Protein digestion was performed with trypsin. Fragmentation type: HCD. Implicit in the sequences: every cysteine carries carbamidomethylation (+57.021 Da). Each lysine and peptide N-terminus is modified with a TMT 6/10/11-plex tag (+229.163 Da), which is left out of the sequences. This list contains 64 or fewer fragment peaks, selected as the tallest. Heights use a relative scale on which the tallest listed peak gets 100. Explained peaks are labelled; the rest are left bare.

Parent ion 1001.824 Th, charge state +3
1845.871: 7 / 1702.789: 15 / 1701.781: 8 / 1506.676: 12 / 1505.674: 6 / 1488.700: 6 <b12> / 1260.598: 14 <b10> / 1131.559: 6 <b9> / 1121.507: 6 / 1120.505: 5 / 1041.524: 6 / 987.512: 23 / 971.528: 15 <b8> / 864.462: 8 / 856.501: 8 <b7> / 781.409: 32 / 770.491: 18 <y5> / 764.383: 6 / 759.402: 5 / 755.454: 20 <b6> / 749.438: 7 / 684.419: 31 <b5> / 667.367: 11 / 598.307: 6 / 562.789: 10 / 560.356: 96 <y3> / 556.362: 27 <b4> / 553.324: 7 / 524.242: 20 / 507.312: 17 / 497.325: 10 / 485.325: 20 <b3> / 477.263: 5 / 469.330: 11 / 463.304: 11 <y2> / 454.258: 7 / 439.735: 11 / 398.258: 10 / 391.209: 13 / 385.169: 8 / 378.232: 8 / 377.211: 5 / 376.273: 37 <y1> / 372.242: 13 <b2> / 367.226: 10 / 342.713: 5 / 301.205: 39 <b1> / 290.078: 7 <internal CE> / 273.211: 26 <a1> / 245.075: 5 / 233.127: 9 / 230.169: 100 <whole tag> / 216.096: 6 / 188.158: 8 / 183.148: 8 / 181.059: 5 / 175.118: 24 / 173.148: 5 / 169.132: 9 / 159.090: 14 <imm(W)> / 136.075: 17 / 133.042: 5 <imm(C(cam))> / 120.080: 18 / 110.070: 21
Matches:
- AALAQATDCEVEQWNSDDPIPSK, 99%
Modifications: only the fixed ones | Measured neutral mass: 3002.450 Da | Residues the ladder does not order: V11-E12, Q13-D18, P19-I20